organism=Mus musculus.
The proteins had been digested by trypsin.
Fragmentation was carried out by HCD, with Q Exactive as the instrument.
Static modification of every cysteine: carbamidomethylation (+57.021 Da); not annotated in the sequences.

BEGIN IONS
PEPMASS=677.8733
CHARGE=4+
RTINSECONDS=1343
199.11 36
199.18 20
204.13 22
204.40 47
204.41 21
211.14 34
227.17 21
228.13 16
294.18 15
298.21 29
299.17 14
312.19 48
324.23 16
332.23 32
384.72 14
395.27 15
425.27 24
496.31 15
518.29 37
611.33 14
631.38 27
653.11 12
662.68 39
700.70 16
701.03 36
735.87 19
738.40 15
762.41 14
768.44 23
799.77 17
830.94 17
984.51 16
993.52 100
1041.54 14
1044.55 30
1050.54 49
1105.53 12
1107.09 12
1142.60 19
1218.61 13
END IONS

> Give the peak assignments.
204.13 = y2 +GK, 332.23 = y3 +K, 518.29 = y5 +AD, 631.38 = y6 +I, 768.44 = y7 +H, 384.72 = y7++, 611.33 = y11++, 830.94 = y15++, 993.52 = y18++ +PID, 662.68 = y18+++, 1050.54 = y19++ +N, 700.70 = y19+++, 1107.09 = y20++ +I, 738.40 = y20+++, 1142.60 = y21++ +A, 799.77 = y22+++ +L, 199.11 = b2 +TP, 312.19 = b3 +I, 425.27 = b4 +L, 496.31 = b5 +A, 984.51 = y18-H2O++, 1041.54 = y19-H2O++, 294.18 = b3-H2O, 199.18 = internal IL-CO, 211.14 = internal PI, 227.17 = internal IL, 228.13 = internal IN, 298.21 = internal ILA, 299.17 = internal AIN, 324.23 = internal PIL, 395.27 = internal PILA, 701.03 = y19+++ isotope

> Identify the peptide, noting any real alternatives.
TPILAINPIDRPGEPENLHIADKGK [0.99]

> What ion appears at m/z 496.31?
That's b5 at m/z 496.31, in other words the first 5 residues (TPILA), charge 1+.

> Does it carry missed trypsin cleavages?
1 left uncut: after K23.